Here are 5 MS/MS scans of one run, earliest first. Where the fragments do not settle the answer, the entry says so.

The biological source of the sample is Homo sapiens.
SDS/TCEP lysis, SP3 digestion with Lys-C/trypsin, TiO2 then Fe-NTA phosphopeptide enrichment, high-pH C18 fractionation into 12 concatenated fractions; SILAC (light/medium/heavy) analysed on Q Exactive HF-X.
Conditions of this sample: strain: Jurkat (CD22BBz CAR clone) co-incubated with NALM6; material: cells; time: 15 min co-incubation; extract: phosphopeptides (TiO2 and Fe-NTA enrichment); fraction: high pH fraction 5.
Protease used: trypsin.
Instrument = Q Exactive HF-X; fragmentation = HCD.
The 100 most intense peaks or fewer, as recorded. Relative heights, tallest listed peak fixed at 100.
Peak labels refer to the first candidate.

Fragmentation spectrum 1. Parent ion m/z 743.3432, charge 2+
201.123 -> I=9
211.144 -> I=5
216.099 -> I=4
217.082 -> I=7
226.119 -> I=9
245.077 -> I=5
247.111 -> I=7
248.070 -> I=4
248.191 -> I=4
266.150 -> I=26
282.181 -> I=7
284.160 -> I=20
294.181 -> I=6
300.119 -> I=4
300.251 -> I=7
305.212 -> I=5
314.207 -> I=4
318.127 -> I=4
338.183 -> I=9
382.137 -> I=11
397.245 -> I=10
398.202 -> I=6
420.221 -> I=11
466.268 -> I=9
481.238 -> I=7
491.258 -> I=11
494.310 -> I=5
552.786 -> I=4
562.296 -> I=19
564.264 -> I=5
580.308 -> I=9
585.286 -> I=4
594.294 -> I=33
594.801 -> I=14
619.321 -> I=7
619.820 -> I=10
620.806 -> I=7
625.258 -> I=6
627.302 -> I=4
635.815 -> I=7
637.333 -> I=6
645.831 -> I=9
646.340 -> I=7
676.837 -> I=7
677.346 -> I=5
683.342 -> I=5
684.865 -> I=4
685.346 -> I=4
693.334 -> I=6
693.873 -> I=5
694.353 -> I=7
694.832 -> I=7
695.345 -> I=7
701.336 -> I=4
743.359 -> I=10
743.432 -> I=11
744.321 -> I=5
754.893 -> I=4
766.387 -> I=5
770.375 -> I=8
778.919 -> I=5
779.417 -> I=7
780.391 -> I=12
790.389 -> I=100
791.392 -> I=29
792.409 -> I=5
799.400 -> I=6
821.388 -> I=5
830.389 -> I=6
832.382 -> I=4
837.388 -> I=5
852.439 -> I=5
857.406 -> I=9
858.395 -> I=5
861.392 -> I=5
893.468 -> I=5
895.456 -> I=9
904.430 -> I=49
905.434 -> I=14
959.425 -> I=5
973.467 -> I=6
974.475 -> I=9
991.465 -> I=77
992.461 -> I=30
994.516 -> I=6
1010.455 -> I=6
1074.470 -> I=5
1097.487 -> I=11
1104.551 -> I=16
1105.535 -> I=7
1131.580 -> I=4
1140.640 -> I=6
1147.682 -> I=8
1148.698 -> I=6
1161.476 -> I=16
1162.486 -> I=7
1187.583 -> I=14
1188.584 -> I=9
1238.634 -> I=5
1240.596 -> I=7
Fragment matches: y4 (420.221), y5 (491.258), y6 (562.296), y7 (693.334), y8 (790.389), y9 (904.430), y10 (991.465), y11 (1104.551), b2 (201.123), b3 (382.137), y12-H3PO4 (1187.583), y12-H3PO4^2 (594.294), b3-H3PO4 (284.160), b4-H3PO4 (397.245), parent-H3PO4^2 (694.353), y12-H3PO4^2 13C (594.801), y8 13C (791.392), y9 13C (905.434), y10 13C (992.461), y12-H3PO4 13C (1188.584)
Rank 1: VTT[Phospho]LSNPMAASASR (confidence 0.98)
PTMs: phosphorylation on T3

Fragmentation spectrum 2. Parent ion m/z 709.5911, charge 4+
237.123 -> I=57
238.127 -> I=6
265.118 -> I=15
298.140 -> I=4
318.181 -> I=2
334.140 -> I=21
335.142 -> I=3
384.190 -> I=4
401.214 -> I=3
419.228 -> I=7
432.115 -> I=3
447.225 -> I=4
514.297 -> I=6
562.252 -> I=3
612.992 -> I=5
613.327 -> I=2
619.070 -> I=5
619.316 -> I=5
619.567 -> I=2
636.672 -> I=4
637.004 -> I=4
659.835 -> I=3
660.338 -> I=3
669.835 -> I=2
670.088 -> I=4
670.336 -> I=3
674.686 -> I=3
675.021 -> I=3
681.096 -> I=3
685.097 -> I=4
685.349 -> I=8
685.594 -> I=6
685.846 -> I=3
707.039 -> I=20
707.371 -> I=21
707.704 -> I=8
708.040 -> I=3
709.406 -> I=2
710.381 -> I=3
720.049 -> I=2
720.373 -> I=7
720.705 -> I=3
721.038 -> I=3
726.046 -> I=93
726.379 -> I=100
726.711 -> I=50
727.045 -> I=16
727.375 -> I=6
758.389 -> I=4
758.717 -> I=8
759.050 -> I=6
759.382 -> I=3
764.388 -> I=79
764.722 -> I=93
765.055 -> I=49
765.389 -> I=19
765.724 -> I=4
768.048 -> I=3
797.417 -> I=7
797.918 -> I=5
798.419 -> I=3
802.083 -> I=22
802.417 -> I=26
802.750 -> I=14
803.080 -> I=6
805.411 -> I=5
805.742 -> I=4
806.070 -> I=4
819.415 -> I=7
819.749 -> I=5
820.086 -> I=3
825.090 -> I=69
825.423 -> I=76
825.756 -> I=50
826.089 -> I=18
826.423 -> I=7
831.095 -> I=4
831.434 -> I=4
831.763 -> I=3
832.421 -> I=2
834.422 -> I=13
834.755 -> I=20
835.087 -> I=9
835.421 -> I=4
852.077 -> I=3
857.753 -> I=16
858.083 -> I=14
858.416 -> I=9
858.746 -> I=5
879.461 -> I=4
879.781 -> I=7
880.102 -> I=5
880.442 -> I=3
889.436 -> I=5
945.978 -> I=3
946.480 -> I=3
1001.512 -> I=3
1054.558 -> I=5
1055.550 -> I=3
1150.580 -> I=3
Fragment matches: y3 (401.214), y4 (514.297), y9 (1054.558), y14^2 (797.417), y16^3 (612.992), y17^3 (636.672), y18^3 (674.686), y19^3 (707.039), y20^3 (726.046), y21^3 (764.388), y22^3 (802.083), y23^3 (857.753), b2 (265.118), b3 (432.115), y3-NH3 (384.190), y17-NH3^2 (945.978), b3-H3PO4 (334.140), b4-H3PO4 (447.225), b5-H3PO4 (562.252), a2 (237.123), parent-H3PO4^4 (685.097), a2 13C (238.127), b3-H3PO4 13C (335.142), y16^3 13C (613.327), y17^3 13C (637.004), y18^3 13C (675.021), parent-H3PO4^4 13C (685.349), parent-H3PO4^4 13C2 (685.594), parent-H3PO4^4 13C3 (685.846), y19^3 13C (707.371), y19^3 13C2 (707.704), y19^3 13C3 (708.040), y20^3 13C (726.379), y20^3 13C2 (726.711), y20^3 13C3 (727.045), y21^3 13C (764.722), y21^3 13C2 (765.055), y21^3 13C3 (765.389), y14^2 13C (797.918), y14^2 13C2 (798.419), y22^3 13C (802.417), y22^3 13C2 (802.750), y22^3 13C3 (803.080), y23^3 13C (858.083), y23^3 13C2 (858.416), y23^3 13C3 (858.746), y17-NH3^2 13C (946.480)
Rank 1: TYS[Phospho]IDGPNASRPQSARPSINEIPER (confidence 0.95)
PTMs: phosphorylation on S3

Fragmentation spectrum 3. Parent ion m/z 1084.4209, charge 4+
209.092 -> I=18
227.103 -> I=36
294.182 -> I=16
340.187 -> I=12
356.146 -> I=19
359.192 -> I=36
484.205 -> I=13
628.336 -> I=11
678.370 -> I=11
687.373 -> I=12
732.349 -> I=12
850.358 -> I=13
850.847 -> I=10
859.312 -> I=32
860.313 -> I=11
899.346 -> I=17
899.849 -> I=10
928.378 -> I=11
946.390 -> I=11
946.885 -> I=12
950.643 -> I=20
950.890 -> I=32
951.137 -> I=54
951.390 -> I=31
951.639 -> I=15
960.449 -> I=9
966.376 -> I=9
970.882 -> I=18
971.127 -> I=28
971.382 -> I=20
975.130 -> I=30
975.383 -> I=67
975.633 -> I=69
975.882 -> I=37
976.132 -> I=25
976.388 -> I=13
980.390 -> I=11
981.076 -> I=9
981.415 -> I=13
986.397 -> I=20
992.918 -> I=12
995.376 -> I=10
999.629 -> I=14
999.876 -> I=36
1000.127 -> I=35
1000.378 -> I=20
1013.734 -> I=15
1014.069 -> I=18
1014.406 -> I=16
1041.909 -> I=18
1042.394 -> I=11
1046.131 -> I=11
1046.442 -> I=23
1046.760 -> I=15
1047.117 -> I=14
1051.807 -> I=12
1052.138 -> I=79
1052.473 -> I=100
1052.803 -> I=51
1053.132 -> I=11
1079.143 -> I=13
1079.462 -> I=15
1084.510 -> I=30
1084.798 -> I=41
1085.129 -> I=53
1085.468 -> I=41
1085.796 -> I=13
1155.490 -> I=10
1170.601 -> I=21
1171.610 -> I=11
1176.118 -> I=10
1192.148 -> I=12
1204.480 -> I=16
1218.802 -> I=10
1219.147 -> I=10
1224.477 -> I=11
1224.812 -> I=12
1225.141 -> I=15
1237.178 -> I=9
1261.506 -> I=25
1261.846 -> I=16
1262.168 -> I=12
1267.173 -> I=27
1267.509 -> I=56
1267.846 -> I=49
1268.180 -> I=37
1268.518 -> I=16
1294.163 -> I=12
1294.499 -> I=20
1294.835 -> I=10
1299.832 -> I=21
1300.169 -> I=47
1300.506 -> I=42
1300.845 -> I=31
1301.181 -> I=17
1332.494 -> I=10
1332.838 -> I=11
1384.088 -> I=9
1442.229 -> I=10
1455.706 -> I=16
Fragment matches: y3 (359.192), y6 (687.373), y33^3 (1332.494), y33^4 (999.629), b2 (227.103), b3 (340.187), b2-H2O (209.092), y33^4 13C (999.876), y33^4 13C2 (1000.127), y33^4 13C3 (1000.378), y33^3 13C (1332.838)
Rank 1: EPIPEEQEMDFRPVDEGEEC[Carbamidomethyl]S[Phospho]DS[Phospho]EGSHNEEAKEPDK (confidence 0.80); else EPIPEEQEMDFRPVDEGEEC[Carbamidomethyl]S[Phospho]DSEGS[Phospho]HNEEAKEPDK (confidence 0.05)
Positional isomers that this scan does not fully resolve.

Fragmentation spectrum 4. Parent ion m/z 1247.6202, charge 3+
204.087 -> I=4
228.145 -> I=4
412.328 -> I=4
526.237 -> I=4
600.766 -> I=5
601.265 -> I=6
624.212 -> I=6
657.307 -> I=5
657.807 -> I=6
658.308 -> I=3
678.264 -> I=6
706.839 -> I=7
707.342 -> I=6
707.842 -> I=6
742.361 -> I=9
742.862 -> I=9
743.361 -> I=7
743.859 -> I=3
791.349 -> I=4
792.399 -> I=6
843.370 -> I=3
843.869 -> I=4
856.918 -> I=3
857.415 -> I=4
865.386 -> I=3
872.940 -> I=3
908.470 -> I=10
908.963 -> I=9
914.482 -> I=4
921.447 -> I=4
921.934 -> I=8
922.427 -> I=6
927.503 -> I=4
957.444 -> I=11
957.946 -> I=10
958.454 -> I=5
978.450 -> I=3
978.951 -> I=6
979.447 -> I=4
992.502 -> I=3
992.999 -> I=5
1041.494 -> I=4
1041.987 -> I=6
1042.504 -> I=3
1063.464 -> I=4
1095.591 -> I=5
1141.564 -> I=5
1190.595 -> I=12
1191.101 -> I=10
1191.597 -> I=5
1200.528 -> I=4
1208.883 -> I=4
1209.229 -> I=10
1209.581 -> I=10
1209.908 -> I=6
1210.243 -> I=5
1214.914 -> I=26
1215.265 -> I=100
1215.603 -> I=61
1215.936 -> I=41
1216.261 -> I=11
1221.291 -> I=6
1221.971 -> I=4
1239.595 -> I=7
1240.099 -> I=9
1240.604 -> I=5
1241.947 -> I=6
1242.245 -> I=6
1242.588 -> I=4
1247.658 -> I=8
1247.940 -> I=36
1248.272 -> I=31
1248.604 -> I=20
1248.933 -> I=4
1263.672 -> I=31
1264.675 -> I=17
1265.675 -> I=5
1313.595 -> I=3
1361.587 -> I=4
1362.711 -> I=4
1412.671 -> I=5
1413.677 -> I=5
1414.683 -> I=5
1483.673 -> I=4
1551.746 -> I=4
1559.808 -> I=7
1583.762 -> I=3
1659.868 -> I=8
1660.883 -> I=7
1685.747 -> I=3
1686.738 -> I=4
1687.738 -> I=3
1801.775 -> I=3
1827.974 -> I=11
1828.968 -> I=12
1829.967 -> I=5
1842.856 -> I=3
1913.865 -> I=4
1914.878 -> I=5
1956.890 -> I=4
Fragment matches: y11 (927.503), y13 (1095.591), y15 (1263.672), y16 (1362.711), y19 (1659.868), y21 (1827.974), y21^2 (914.482), b2 (228.145), b5 (624.212), b11 (1361.587), b15^2 (865.386), b16^2 (921.934), b17 (1913.865), b17^2 (957.444), b19^2 (1041.494), b23^2 (1239.595), y9-NH3 (742.361), b5-H3PO4 (526.237), b16-H3PO4^2 (872.940), b17-H3PO4^2 (908.470), b19-H3PO4^2 (992.502), b23-H3PO4^2 (1190.595), parent-NH3^3 (1241.947), y9-NH3 13C (743.361), b17^2 13C (957.946), b17^2 13C2 (958.454), b19-H3PO4^2 13C (992.999), b19^2 13C (1041.987), b23-H3PO4^2 13C (1191.101), b23-H3PO4^2 13C2 (1191.597), b23^2 13C (1240.099), b23^2 13C2 (1240.604), y15 13C (1264.675), y15 13C2 (1265.675), y19 13C (1660.883), y21 13C (1828.968), y21 13C2 (1829.967), b17 13C (1914.878)
Rank 1: RAS[Phospho]NDQRPQEVPAEALAPAPAEVPAPAPAAASASGPAK (confidence 0.90)
PTMs: phosphorylation on S3

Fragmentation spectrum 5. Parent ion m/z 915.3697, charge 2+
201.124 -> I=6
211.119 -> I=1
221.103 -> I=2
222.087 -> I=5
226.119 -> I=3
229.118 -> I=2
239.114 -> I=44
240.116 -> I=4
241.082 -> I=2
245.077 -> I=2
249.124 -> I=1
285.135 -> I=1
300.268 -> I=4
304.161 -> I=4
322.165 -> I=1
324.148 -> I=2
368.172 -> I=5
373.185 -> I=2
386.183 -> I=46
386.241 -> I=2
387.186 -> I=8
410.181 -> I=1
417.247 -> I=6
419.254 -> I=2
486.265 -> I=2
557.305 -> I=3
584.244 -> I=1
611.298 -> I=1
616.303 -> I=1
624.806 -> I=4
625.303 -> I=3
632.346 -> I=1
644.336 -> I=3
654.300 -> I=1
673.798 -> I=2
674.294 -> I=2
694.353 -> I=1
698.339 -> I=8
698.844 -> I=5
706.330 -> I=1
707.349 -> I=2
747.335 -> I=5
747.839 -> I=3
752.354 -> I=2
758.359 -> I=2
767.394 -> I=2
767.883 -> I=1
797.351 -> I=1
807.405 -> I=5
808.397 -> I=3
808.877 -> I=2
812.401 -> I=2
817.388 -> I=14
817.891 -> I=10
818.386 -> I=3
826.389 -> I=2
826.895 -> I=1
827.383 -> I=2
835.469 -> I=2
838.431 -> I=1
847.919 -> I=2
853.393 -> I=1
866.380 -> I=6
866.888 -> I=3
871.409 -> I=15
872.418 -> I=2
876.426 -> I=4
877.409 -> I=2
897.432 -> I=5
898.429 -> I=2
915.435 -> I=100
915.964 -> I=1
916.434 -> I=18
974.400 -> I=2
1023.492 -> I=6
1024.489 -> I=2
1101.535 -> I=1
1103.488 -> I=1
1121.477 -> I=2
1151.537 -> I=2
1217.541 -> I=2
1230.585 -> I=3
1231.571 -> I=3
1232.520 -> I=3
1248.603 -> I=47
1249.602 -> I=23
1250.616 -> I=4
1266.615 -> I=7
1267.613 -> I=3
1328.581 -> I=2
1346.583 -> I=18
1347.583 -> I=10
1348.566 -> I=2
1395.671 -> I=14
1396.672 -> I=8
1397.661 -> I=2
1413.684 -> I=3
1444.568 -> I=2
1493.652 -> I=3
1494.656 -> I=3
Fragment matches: y2 (304.161), y3 (417.247), y4 (584.244), y11 (1444.568), b2 (239.114), b3 (386.183), b5 (611.298), b6 (758.359), y4-H3PO4 (486.265), y5-H3PO4 (557.305), y6-H3PO4 (644.336), y7-H3PO4 (807.405), y8-H3PO4 (974.400), y9-H3PO4 (1121.477), y11-H3PO4 (1346.583), y11-H3PO4^2 (673.798), y12-H3PO4 (1493.652), y12-H3PO4^2 (747.335), b2-H2O (221.103), b3-H2O (368.172), a2 (211.119), parent-H3PO4^2 (866.380), int PQ (226.119), int HF (285.135), int FPQ (373.185), b2 13C (240.116), b3 13C (387.186), y11-H3PO4^2 13C (674.294), y12-H3PO4^2 13C (747.839), parent-H3PO4^2 13C (866.888), y11-H3PO4 13C (1347.583), y12-H3PO4 13C (1494.656)
Rank 1: THFPQFS[Phospho]YSAS[Phospho]IRE (confidence 0.98)
PTMs: phosphorylation on S7 and phosphorylation on S11